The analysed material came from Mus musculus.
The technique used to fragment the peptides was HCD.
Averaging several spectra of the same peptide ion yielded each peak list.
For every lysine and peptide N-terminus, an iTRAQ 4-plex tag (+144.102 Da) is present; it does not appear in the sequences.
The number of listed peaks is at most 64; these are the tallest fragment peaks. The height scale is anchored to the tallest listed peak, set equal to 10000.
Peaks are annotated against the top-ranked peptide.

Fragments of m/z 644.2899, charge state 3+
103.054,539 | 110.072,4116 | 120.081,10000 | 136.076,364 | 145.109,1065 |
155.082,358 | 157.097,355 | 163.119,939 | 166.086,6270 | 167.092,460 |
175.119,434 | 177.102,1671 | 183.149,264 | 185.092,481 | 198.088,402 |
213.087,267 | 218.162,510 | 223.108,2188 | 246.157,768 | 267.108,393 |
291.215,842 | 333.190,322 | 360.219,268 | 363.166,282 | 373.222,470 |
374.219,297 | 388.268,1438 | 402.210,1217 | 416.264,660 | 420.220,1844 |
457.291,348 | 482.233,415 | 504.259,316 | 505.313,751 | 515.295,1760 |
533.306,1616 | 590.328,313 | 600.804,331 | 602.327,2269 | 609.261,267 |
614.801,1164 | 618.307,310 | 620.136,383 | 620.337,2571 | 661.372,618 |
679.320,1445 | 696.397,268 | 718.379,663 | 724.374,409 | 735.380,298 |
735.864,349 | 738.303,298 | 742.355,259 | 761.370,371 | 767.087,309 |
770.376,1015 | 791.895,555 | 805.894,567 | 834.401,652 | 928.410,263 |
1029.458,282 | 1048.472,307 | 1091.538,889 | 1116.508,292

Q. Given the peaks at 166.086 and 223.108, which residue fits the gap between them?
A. The step is 57.022; glycine (G) has residue mass 57.021 and matches it.

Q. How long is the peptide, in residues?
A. The peptide is 17 residues long.

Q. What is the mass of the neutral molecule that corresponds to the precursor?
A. The m/z less the proton mass (1.00728), all multiplied by 3, is 1929.848 Da.

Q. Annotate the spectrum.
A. 166.09 = y1, 223.11 = y2, 246.16 = b1, 333.19 = b2, 420.22 = b3, 533.31 = b4, 620.34 = b5, 1091.54 = b10, 614.80 = b11²⁺, 679.32 = b12²⁺, 735.86 = b13²⁺, 363.17 = y4-H3PO4, 742.36 = y7-H3PO4, 928.41 = y9-H3PO4, 1029.46 = y10-H3PO4, 402.21 = b3-H2O, 515.30 = b4-H2O, 602.33 = b5-H2O, 770.38 = b14-H3PO4²⁺, 805.89 = b15-H3PO4²⁺, 834.40 = b16-H3PO4²⁺, 218.16 = a1, 505.31 = a4, 157.10 = int. SP-CO, 185.09 = int. SP, 267.11 = int. EH, 609.26 = int. PSTGEH, 110.07 = H immonium, 120.08 = F immonium, 145.11 = intact tag, 167.09 = y1 13C

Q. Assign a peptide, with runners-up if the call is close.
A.
#1 TSSISPSTGEHELS(ph)AGF (almost certain)

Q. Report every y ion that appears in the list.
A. y1 and y2.